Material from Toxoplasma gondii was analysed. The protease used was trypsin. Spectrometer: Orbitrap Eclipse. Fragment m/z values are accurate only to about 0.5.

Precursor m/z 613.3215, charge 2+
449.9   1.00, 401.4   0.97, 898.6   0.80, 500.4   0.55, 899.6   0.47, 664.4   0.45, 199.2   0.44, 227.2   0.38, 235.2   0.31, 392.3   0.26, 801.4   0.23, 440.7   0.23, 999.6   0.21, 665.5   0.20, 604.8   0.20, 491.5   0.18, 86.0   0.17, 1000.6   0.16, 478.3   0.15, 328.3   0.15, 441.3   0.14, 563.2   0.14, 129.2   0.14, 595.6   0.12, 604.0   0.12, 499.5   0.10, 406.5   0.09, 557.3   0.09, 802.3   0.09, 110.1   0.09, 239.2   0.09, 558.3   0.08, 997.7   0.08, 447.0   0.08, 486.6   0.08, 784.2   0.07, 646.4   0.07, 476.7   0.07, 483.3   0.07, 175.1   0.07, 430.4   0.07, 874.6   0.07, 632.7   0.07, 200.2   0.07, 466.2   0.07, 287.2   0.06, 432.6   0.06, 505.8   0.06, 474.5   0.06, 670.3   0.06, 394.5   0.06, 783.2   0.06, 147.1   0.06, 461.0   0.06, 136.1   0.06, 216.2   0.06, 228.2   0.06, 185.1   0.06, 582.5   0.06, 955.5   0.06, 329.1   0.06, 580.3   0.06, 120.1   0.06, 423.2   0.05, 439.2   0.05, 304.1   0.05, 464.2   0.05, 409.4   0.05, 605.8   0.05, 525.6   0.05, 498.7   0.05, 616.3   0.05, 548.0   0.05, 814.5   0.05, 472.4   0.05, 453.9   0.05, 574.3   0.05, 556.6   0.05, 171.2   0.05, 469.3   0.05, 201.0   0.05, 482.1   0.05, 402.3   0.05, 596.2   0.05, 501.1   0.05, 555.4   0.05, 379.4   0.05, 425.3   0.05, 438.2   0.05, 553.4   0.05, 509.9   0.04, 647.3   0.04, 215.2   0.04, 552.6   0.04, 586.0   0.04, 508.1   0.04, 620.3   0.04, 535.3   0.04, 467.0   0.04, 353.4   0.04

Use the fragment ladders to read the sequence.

The precursor is at m/z 613.3215, its charge is 2+, and its neutral mass is 1224.628 Da.

y ladder, starting at 19.018 for water plus a proton, read from the C-terminus:
y1 175.1: +156.1 = R
y2 304.1: +129.0 = E
y3 464.2: +160.1 = C(+57.02)
y4 563.2: +99.0 = V
y5 664.4: +101.2 = T
y6 801.4: +137.0 = H
y7 898.6: +97.2 = P
y8 999.6: +101.0 = T
Last y -> MH+ (whole peptide): 226.0 = a gap (could be E + P, or L/I + L/I, in either order)

b ladder as read from the N-terminus, with a proton (1.007) as the base:
b2 227.2: +226.2 = a gap (could be E + P, or L/I + L/I, in either order)
b3 328.3: +101.1 = T
b4 425.3: +97.0 = P

So far the sequence reads [226.2]TPHTVC[Carbamidomethyl]ER, with masses in place of the unread parts.

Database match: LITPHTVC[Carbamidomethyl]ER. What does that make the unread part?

226.2 Da is LI, whose residues add up to 226.168.
Calculated mass 1224.628 Da; observed 1224.628 Da.

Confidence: near certain, 99%
Fragment matches: 110.1 [Imm-H]; 175.1 [y1]; 199.2 [a2]; 227.2 [b2]; 287.2 [y2-NH3]; 304.1 [y2]; 328.3 [b3]; 392.3 [y6-H2O 2+]; 401.4 [y6 2+]; 425.3 [b4]; 449.9 [y7 2+]; 464.2 [y3]; 491.5 [y8-H2O 2+]; 500.4 [y8 2+]; 563.2 [y4]; 664.4 [y5]; 665.5 [y5 iso1]; 801.4 [y6]; 802.3 [y6 iso1]; 898.6 [y7]; 899.6 [y7 iso1]; 999.6 [y8]; 1000.6 [y8 iso1]